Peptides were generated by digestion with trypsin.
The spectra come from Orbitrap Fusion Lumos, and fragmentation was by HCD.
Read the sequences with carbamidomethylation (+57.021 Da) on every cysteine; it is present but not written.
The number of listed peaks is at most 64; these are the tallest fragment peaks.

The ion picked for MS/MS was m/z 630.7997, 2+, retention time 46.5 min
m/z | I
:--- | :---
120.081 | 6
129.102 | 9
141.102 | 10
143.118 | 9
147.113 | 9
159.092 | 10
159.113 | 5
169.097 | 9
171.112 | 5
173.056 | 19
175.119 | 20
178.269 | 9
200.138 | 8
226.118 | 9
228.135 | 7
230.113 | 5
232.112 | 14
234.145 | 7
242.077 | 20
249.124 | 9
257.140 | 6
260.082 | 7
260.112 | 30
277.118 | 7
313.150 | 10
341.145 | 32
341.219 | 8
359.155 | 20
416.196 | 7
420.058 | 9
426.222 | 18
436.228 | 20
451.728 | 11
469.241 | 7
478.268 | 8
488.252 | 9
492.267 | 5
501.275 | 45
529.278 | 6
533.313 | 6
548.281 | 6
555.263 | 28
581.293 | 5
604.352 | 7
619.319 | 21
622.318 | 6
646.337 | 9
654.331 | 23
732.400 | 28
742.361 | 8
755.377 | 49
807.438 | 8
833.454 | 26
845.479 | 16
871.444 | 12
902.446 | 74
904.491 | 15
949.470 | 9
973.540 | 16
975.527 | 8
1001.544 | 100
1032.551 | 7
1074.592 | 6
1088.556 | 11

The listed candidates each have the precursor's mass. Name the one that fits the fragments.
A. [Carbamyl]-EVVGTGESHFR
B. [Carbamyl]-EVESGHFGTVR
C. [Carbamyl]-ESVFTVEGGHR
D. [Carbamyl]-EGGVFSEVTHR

Select C ([Carbamyl]-ESVFTVEGGHR).

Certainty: 85%
Annotated peaks: 175.119 is y1, 426.222 is y4, 555.263 is y5, 654.331 is y6, 755.377 is y7, 902.446 is y8, 451.728 is y8++, 1088.556 is y10, 173.056 is b1, 359.155 is b3, 242.077 is b2-H2O, 341.145 is b3-H2O, 120.081 is F immonium